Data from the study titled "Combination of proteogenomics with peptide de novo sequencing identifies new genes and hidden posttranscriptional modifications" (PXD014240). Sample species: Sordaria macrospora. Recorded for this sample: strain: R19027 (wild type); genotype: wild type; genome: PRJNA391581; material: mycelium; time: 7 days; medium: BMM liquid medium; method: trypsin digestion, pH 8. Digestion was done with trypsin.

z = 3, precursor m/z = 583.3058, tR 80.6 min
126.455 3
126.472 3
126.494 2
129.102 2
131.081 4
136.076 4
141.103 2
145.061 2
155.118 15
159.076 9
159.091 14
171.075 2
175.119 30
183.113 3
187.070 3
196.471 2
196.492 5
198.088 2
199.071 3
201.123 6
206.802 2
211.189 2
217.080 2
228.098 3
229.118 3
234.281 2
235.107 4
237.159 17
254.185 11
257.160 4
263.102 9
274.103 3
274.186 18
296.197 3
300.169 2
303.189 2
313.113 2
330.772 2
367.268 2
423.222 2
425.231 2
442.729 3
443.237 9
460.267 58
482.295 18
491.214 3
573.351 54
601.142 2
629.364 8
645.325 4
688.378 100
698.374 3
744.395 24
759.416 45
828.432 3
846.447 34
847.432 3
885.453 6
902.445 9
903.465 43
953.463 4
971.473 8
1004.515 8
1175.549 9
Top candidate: (+26)-VKLDFDTGSADLWVR 0.85; alternatively something unlisted 0.15
Explained intensity: 87% | Bonds covered: 13 of 14 | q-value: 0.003 | Taxon: Sordaria macrospora | Precursor neutral mass: 1746.896 Da
Ions assigned:
- int(TG-CO), 131.081
- int(GS), 145.061
- int(TG), 159.076
- imm. W, 159.091
- y1, 175.119
- int(AD), 187.070
- int(DT-H2O), 199.071
- int(LD-CO), 201.123
- int(DT), 217.080
- int(LD), 229.118
- int(DF-CO), 235.107
- b2-NH3, 237.159
- b2, 254.185
- y2-NH3, 257.160
- int(DF), 263.102
- int(DTG), 274.103
- y2, 274.186
- int(LW), 300.169
- b3, 367.268
- b7 2+, 423.222
- b8-H2O 2+, 442.729
- y3-NH3, 443.237
- y3, 460.267
- b4, 482.295
- int(LDFD), 491.214
- y4, 573.351
- b5, 629.364
- y5, 688.378
- b6, 744.395
- y6, 759.416
- y7-H2O, 828.432
- y7, 846.447
- y8-H2O, 885.453
- y8, 903.465
- b9-H2O, 971.473
- y9, 1004.515
- b11, 1175.549